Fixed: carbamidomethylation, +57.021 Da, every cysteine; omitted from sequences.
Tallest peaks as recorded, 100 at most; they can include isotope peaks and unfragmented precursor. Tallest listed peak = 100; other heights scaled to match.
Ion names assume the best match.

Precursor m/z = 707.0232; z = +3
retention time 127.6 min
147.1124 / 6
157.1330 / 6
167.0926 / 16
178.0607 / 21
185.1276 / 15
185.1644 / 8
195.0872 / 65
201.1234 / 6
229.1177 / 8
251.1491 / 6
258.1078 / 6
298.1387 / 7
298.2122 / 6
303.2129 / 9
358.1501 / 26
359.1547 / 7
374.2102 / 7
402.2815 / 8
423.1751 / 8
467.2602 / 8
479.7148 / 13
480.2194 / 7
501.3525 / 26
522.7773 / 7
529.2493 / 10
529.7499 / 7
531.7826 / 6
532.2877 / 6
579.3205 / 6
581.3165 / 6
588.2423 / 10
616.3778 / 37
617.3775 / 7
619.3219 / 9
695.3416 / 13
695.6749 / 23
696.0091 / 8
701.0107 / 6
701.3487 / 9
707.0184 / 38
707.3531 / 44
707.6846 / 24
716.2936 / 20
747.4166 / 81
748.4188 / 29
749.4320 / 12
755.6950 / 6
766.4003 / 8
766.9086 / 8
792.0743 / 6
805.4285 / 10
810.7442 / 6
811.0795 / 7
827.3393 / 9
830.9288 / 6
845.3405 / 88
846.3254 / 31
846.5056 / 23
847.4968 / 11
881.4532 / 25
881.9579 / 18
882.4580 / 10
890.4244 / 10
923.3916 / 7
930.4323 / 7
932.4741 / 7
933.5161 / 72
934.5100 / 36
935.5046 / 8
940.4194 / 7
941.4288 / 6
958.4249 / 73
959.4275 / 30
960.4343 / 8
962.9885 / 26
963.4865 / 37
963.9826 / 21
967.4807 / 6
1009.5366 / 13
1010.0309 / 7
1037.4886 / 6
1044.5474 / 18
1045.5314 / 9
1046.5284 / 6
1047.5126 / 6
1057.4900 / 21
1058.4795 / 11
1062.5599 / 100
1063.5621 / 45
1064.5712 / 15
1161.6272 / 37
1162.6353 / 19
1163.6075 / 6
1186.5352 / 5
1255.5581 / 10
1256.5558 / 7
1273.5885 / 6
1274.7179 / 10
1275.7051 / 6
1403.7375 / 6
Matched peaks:
147.11	y1+ +K
303.21	y2+ +R
402.28	y3+ +V
501.35	y4+ +V
616.38	y5+ +D
747.42	y6+ +M
374.21	y6++
1062.56	y9+ +DTV
531.78	y9++
1161.63	y10+ +V
581.32	y10++
1274.72	y11+ +L
830.93	y15++
881.45	y16++ +T
962.99	y17++ +Y
195.09	b2+ +GH
358.15	b3+ +Y
588.24	b5+ +TE
716.29	b7+ +GA
845.34	b8+ +E
423.18	b8++
958.42	b9+ +L
479.71	b9++
1057.49	b10+ +V
529.25	b10++
1044.55	y9-H2O+
1045.53	y9-NH3+
522.78	y9-H2O++
940.42	b9-H2O+
1255.56	b12-H2O+
167.09	a2+
930.43	a9+
701.01	precursor-H2O+++
701.35	precursor-NH3+++
707.02	precursor+++
201.12	int(TV)
258.11	int(EGA)
359.15	int(TEGA)
480.22	b9++ isotope
529.75	b10++ isotope
532.29	y9++ isotope
617.38	y5+ isotope
707.35	precursor+++ isotope
707.68	precursor+++ 2nd isotope
748.42	y6+ isotope
881.96	y16++ isotope
882.46	y16++ 2nd isotope
941.43	b9-H2O+ isotope
959.43	b9+ isotope
960.43	b9+ 2nd isotope
963.49	y17++ isotope
963.98	y17++ 2nd isotope
1046.53	y9-NH3+ isotope
1063.56	y9+ isotope
1064.57	y9+ 2nd isotope
1162.64	y10+ isotope
1256.56	b12-H2O+ isotope
Suggested sequence: GHYTEGAELVDTVMDVVRK (very strong, 99%)
Formula: C91H147N25O31S
Precursor error: +2.9 ppm
Share of listed intensity explained: 71%
Cleavages seen: 14 of 18
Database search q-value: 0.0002
Residues the ladder does not order: G1-H2, G6-A7, D11-V13

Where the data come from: Protease used: trypsin. Measured on Q Exactive HF (HCD).